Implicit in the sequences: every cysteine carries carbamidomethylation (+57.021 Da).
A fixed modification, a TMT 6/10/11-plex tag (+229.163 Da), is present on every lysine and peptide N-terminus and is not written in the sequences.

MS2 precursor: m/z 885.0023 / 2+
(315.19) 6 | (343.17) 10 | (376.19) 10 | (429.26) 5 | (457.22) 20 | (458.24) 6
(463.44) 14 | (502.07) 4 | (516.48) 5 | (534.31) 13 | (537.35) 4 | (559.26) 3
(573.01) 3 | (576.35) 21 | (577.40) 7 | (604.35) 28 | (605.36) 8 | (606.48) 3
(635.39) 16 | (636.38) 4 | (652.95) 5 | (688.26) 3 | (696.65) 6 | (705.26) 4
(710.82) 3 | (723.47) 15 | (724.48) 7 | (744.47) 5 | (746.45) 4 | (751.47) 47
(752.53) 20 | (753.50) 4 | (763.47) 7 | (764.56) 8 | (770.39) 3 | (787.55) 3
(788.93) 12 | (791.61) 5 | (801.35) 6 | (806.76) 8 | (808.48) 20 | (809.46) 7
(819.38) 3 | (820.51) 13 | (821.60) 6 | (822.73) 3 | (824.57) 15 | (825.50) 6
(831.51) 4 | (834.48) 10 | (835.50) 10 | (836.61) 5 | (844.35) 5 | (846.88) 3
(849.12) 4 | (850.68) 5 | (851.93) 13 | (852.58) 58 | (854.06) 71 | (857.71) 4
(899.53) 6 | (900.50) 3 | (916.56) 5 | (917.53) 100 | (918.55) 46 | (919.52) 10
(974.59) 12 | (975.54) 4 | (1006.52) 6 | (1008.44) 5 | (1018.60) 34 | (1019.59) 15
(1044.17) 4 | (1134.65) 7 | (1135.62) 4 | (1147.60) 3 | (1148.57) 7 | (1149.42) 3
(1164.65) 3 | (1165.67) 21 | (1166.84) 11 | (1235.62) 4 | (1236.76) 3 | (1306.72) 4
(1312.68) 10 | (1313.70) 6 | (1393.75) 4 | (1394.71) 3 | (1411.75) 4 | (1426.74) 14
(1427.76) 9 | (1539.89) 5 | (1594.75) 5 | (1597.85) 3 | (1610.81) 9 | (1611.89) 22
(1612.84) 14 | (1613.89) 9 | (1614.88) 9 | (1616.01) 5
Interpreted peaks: 315.19 [a1+], 343.17 [b1+], 376.19 [y1+], 429.26 [a2+], 457.22 [b2+], 458.24 [b2+ isotope], 463.44 [y2+], 534.31 [y3+], 576.35 [a3+], 604.35 [b3+], 605.36 [b3+ isotope], 635.39 [y4+], 636.38 [y4+ isotope], 723.47 [a4+], 746.45 [y5-NH3+], 751.47 [b4+], 752.53 [b4+ isotope], 763.47 [y5+], 820.51 [y6+], 821.60 [y6+ isotope], 824.57 [a5+], 834.48 [b5-H2O+], 852.58 [b5+], 899.53 [y7-H2O+], 917.53 [y7+], 918.55 [y7+ isotope], 1006.52 [b7+], 1018.60 [y8+], 1019.59 [y8+ isotope], 1134.65 [b8+], 1135.62 [b8+ isotope], 1147.60 [y9-H2O+], 1148.57 [y9-NH3+], 1149.42 [y9-NH3+ isotope], 1165.67 [y9+], 1166.84 [y9+ isotope], 1235.62 [b9+], 1236.76 [b9+ isotope], 1306.72 [b10+], 1312.68 [y10+], 1313.70 [y10+ isotope], 1393.75 [b11+], 1394.71 [b11+ isotope], 1426.74 [y11+], 1427.76 [y11+ isotope]
Likeliest peptide: LNFFTPGQTASK [99%]
PTMs: only the fixed ones
Monoisotopic mass: 1767.9925 Da
Error: -1.4 ppm
Intensity explained: 63%
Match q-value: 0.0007
Order not shown by the fragments: none

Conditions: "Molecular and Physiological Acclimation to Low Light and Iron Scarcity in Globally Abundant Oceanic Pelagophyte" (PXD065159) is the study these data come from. In terms of species, the sample is from Pelagomonas calceolata. Sample conditions: strain: CCMP1756; material: cells; medium: Aquil synthetic seawater; mixed conditions: iron replete, deplete and resupply at high and low light, day and night, plus pooled reference; fraction: 3. Enzymatic digestion was performed using trypsin. The spectra come from LTQ Orbitrap Velos, and fragmentation was by CID. Fragments were measured at unit resolution, so match them within 0.5 m/z.